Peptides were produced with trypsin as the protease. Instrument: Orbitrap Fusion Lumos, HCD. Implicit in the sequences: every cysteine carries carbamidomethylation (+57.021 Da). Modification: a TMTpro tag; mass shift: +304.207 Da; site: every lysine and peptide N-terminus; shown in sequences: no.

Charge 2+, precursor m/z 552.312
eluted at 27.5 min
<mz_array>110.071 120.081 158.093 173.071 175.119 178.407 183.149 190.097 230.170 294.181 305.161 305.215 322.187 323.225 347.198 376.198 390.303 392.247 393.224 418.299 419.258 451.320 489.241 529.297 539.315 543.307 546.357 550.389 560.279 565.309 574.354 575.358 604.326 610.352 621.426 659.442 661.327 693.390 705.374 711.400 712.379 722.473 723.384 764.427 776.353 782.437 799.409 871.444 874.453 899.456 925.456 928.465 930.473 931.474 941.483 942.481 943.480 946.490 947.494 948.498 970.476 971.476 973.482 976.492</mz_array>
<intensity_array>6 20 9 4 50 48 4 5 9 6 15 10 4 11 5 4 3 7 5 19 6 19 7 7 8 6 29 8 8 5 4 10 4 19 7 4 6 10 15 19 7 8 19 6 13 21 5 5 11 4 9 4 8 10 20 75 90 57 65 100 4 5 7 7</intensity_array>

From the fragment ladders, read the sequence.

The precursor at m/z 552.312, charge 2+, has a neutral mass of 1102.609 Da.

y fragments, read from the C-terminus, starting with one water and one proton (19.018):
y1 175.119: +156.101 = R
y2 322.187: +147.068 = F
y3 393.224: +71.037 = A
y5 565.309: +172.085 = maybe A + T; order not shown
y6 712.379: +147.070 = F
Gap between the last y ion and the whole peptide (MH+): 391.24 = S with the terminal +304.21

The b series is read from the N-terminus and starts from a proton (1.007):
b1 392.247: +391.240 = S with the terminal +304.21
b2 539.315: +147.068 = F
b3 610.352: +71.037 = A
b4 711.400: +101.048 = T
b5 782.437: +71.037 = A
Spacing between the final b ion and MH+ minus water: 303.17 = maybe F + R; order not shown

The match is SFATAFR (calculated mass 1102.610 Da).

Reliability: 0.99
Fragment assignments: 175.119 (y1), 782.437 (b5), 120.081 (imm F), 711.400 (b4), 610.352 (b3), 305.161 (y2-NH3), 693.390 (b4-H2O), 305.215 (tag ion), 158.093 (y1-NH3), 539.315 (b2), 712.379 (y6), 392.247 (b1), 764.427 (b5-H2O), 543.307 (prec-H2O++), 393.224 (y3), 565.309 (y5), 322.187 (y2), 376.198 (y3-NH3)